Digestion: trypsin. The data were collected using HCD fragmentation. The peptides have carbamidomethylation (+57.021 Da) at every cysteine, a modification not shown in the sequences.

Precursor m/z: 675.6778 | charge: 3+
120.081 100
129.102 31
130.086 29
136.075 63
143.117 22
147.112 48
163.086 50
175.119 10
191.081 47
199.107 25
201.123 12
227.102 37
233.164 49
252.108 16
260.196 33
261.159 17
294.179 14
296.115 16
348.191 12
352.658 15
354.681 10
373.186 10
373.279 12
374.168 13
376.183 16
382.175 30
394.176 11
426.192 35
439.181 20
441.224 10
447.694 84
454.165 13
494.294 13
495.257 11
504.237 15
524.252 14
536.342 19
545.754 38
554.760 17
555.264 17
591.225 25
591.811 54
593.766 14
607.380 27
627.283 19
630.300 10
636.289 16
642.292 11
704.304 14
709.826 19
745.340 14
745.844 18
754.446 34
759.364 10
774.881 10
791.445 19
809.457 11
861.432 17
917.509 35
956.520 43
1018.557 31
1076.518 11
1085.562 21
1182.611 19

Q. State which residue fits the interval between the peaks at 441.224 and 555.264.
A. A gap of 114.040 fits asparagine (N), residue mass 114.043.

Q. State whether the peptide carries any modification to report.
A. Yes, list carbamylation on the N-terminus.

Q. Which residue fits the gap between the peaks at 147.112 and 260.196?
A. The gap is 113.084, which matches leucine or isoleucine (L/I), residue mass 113.084.

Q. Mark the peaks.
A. 147.11: y1, 260.20: y2, 373.28: y3, 536.34: y4, 607.38: y5, 754.45: y6, 917.51: y7, 1018.56: y8, 861.43: y14 2+, 191.08: b1, 441.22: b3, 555.26: b4, 642.29: b5, 447.69: b7 2+, 504.24: b8 2+, 554.76: b9 2+, 636.29: b10 2+, 709.83: b11 2+, 745.34: b12 2+, 129.10: y1-H2O, 130.09: y1-NH3, 439.18: b7-NH3 2+, 545.75: b9-H2O 2+, 627.28: b10-H2O 2+, 163.09: a1, 252.11: internal HN, 348.19: internal AYL, 382.18: internal YFA, 454.17: internal NSHD, 495.26: internal FAYL, 120.08: immonium F, 136.08: immonium Y, 745.84: b12 2+ M+1

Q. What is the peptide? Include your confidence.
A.
- [+43.0058]-FIHNSHDLTYFAYLIK [99%]